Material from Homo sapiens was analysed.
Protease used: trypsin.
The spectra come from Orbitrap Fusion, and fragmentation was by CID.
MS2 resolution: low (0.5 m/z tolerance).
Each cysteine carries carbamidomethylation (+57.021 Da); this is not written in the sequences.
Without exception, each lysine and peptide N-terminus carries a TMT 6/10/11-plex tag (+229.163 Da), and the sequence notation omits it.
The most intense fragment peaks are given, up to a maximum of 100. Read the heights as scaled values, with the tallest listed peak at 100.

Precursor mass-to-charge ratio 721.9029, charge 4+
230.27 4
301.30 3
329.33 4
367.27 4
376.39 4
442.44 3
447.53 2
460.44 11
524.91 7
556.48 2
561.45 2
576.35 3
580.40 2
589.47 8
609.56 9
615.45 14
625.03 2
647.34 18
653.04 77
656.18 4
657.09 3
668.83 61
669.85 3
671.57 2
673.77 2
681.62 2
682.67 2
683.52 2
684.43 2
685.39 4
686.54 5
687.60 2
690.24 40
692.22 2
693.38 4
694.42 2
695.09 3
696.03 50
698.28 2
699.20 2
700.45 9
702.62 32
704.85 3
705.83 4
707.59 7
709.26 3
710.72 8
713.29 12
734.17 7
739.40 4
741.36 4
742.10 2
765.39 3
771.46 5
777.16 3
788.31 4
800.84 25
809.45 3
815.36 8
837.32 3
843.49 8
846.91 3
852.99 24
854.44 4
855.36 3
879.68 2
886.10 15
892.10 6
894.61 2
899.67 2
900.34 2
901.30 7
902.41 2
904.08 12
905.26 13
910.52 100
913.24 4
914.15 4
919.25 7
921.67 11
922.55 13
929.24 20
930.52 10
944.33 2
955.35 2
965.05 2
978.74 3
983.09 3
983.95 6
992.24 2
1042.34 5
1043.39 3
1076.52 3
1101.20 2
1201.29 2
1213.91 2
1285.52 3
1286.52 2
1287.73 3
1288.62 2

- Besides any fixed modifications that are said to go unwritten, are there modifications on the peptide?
  Modifications to report: none.

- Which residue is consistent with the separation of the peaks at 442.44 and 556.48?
  Measured gap 114.04 versus residue mass 114.04: a match to asparagine (N).

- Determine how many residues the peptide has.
  Residues: 19.

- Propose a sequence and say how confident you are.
  VLNEDELPSVRPEEEGEKK
Match confidence: very high, 99%
Lower-ranked matches: nothing close

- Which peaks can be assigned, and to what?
  301.30 [a1], 329.33 [b1], 376.39 [y1], 442.44 [b2], 460.44 [y4^2], 556.48 [b3], 615.45 [y12^3], 653.04 [y13^3], 685.39 [b4], 696.03 [y14^3], 702.62 [y8^2], 852.99 [y18^3], 929.24 [b6], 978.74 [y13^2]

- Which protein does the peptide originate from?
  Chromodomain-helicase-DNA-binding protein 8 (CHD8, Q9HCK8), residues 483 to 501.